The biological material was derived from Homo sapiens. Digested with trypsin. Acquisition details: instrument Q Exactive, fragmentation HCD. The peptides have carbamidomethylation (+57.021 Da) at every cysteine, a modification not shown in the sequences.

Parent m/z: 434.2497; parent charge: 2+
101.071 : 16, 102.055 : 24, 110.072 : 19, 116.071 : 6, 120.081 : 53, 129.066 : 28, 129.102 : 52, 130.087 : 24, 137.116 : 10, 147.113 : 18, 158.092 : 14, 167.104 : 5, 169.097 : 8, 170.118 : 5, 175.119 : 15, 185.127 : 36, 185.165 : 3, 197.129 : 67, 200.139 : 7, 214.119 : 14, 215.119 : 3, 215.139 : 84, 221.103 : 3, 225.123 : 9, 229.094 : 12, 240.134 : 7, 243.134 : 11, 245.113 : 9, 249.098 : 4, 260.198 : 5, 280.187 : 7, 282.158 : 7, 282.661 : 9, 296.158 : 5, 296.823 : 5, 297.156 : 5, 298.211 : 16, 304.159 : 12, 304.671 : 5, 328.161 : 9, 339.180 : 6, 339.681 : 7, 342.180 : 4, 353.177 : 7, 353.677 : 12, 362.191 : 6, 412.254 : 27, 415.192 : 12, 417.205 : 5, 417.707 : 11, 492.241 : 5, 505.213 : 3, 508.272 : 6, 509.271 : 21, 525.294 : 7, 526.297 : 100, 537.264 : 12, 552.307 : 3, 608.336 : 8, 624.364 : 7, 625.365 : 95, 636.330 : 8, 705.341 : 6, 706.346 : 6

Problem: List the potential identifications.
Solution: EIVNNIR[Label:13C(6)15N(4)]
Est. probability: 99%

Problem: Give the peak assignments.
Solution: 526.297 -> y4, 625.365 -> y5, 215.139 -> a2, 185.127 -> y1, 412.254 -> y3, 102.055 -> a1, 509.271 -> y4-NH3, 298.211 -> y2, 214.119 -> VN internal, 229.094 -> NN internal, 243.134 -> b2, 225.123 -> b2-H2O, 328.161 -> VNN internal, 608.336 -> y5-NH3, 304.671 -> y5-NH3^2+, 342.180 -> NNI internal

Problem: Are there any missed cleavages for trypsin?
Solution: None.